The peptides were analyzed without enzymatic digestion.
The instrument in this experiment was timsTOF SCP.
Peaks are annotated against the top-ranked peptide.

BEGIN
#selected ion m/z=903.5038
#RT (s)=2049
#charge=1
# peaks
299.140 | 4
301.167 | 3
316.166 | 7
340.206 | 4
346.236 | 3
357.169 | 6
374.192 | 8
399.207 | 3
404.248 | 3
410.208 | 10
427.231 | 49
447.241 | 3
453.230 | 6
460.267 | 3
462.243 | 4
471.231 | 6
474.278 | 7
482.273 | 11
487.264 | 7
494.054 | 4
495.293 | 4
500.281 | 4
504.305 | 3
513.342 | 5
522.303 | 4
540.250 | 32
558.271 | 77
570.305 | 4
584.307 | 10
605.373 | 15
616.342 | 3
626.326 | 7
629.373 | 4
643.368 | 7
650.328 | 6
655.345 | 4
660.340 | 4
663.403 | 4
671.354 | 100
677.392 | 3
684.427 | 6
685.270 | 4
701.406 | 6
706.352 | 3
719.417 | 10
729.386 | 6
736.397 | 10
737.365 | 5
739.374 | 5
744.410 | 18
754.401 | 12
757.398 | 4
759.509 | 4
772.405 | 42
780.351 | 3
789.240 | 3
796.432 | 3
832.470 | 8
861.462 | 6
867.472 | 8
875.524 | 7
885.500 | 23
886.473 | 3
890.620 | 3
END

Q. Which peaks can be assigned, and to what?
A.
ion	m/z
b3	299.140
y3	346.236
internal-NKM	374.192
b4-NH3	410.208
b4	427.231
internal-KMLT	474.278
b5	558.271
y5	605.373
a6	643.368
b6	671.354
y6-H2O	701.406
y6	719.417
a7	744.410
b7-H2O	754.401
b7	772.405
parent-H2O	885.500
parent-NH3	886.473

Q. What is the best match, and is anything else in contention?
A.
* SPNKMLTL [99%]

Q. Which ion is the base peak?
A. m/z 671.354 is labelled b6, which refers to the first 6 residues (SPNKML), charge 1+.

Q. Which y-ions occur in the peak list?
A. y3, y5 and y6.